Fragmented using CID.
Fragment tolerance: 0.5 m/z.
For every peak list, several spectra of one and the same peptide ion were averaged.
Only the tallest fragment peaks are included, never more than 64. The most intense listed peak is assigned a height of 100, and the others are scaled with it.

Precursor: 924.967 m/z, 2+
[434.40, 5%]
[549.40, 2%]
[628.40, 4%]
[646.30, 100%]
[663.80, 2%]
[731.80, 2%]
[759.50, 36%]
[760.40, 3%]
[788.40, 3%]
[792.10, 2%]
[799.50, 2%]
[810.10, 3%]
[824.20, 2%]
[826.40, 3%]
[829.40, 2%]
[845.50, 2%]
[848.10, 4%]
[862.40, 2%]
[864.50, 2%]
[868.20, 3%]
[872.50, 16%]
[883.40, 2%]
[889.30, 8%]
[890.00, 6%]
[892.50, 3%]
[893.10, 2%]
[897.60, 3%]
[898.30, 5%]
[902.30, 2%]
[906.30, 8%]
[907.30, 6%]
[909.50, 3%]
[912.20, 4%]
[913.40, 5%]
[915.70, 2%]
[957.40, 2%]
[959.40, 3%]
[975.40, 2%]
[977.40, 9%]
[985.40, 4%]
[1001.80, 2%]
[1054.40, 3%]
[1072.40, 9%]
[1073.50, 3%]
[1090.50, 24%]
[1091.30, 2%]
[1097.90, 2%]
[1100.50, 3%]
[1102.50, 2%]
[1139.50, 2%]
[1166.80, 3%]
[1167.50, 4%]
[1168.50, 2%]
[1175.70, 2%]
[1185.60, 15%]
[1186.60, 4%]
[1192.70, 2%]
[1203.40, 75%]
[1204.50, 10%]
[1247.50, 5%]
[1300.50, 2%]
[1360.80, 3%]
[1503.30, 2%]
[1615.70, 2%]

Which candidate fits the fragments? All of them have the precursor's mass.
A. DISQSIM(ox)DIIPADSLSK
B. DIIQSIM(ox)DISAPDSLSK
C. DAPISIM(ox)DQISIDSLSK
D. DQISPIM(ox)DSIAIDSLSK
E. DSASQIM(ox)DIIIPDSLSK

DSASQIM(ox)DIIIPDSLSK, labeled E. Matched b and y ions by option: 5 for A, 6 for B, 6 for C, 4 for D and 17 for E.

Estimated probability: 99%
Marked peaks:
* 646.30 = y6
* 1203.40 = b11
* 759.50 = y7
* 1090.50 = b10
* 872.50 = y8
* 1185.60 = b11-H2O
* 1204.50 = b11 13C
* 1072.40 = b10-H2O
* 977.40 = b9
* 434.40 = y4
* 1247.50 = y11
* 628.40 = y6-H2O
* 788.40 = y14++
* 1360.80 = y12
* 959.40 = b9-H2O
* 1100.50 = y10
* 760.40 = y7 13C
* 1091.30 = b10 13C
* 864.50 = b8
* 549.40 = y5
* 1615.70 = b15